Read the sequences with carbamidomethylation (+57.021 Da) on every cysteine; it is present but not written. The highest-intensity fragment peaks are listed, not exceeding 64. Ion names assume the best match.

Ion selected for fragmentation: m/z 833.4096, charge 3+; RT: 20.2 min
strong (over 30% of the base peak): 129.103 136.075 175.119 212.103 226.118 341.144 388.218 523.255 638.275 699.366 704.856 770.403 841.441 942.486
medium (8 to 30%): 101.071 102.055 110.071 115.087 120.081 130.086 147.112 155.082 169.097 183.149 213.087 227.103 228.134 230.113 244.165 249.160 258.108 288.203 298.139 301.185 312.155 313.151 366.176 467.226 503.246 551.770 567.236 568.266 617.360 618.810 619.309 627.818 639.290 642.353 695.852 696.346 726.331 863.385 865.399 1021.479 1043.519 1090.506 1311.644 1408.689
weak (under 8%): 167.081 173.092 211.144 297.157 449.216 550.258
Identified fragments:
y1 +K	147.11
y2 +P	244.17
y3 +G	301.19
y4 +S	388.22
y5 +D	503.25
y7 +PV	699.37
y8 +A	770.40
y9 +A	841.44
y10 +T	942.49
y13²⁺ +PNT	627.82
y14 +G	1311.64
y15 +P	1408.69
y15²⁺	704.86
b3 +AGV	228.13
b6 +PDQ	568.27
b9 +PEA	865.40
b11 +PQ	1090.51
y1-H2O	129.10
y1-NH3	130.09
y13-H2O²⁺	618.81
y13-NH3²⁺	619.31
y15-H2O²⁺	695.85
y15-NH3²⁺	696.35
y21-NH3²⁺	1021.48
b6-H2O	550.26
a2	101.07
int(PG)	155.08
int(AP)	169.10
int(TA)	173.09
int(PN)	212.10
int(PD)	213.09
int(QP)	226.12
int(PE)	227.10
int(APQ)	297.16
int(PEA)	298.14
int(VPD)	312.16
int(PNT)	313.15
int(PDQ)	341.14
int(PGPN)	366.18
int(PGPNT)	467.23
int(PDQPE)	567.24
int(PDQPEA)	638.28
immonium E	102.06
ID: AGVPDQPEAPQPGPNTTAAPVDSGPK
Match probability: 99%
Formula: C107H168N30O39 | Calculated mass: 2497.2085 Da | Precursor mass error: -0.6 ppm | Matched intensity: 73% | Cleavages seen: 15 of 25 | Precursor neutral mass: 2497.207 Da | Stretches of unproven order: A1-V3, P4-Q6, P7-A9, P10-Q11, P14-T16, P20-V21

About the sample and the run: The origin of the sample is Homo sapiens. The sample: run type: fraction series; material: post-mortem brain tissue; clinical group: dementia; fraction: ERLIC fraction 13. The fragments were produced by HCD.